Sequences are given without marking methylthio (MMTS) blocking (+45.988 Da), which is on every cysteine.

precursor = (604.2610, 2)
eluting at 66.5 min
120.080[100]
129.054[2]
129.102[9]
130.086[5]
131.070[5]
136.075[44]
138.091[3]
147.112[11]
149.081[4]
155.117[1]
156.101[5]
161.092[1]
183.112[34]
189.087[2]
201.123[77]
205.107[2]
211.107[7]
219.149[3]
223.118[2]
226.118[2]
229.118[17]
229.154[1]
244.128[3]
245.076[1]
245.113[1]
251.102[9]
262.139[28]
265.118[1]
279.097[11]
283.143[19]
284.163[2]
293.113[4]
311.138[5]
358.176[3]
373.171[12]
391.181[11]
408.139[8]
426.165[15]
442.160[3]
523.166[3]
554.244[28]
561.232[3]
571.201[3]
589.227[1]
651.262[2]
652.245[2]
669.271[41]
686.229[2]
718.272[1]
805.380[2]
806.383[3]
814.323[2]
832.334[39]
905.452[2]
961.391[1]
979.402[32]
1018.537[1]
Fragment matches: 120.080 -> F immonium, 129.102 -> y1-H2O, 130.086 -> y1-NH3, 136.075 -> Y immonium, 147.112 -> y1, 201.123 -> a2, 211.107 -> b2-H2O, 229.118 -> b2, 244.128 -> y2-H2O, 245.076 -> int. ED, 245.113 -> y2-NH3, 251.102 -> int. YD-CO, 262.139 -> y2, 265.118 -> int. YE-CO, 279.097 -> int. YD, 283.143 -> int. FY-CO, 293.113 -> int. YE, 311.138 -> int. FY, 358.176 -> b3-H2O, 373.171 -> y3-H2O, 391.181 -> y3, 408.139 -> int. DYE, 426.165 -> int. FYD, 442.160 -> int. YDY, 523.166 -> int. DYED, 554.244 -> y4, 571.201 -> int. YDYE, 589.227 -> int. FYDY, 651.262 -> y5-H2O, 652.245 -> y5-NH3, 669.271 -> y5, 814.323 -> y6-H2O, 832.334 -> y6, 961.391 -> y7-H2O, 979.402 -> y7
Proposed peptides:
* EVFYDYEDK (secure)
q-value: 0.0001 | Protein's organism: Marchantia polymorpha | Observed mass: 1206.507 Da | Order not fixed by the main ion series: E1-V2

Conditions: Material from Marchantia polymorpha was analysed. The digest was prepared with trypsin. Fragmentation was carried out by HCD, with Orbitrap Exploris 480 as the instrument.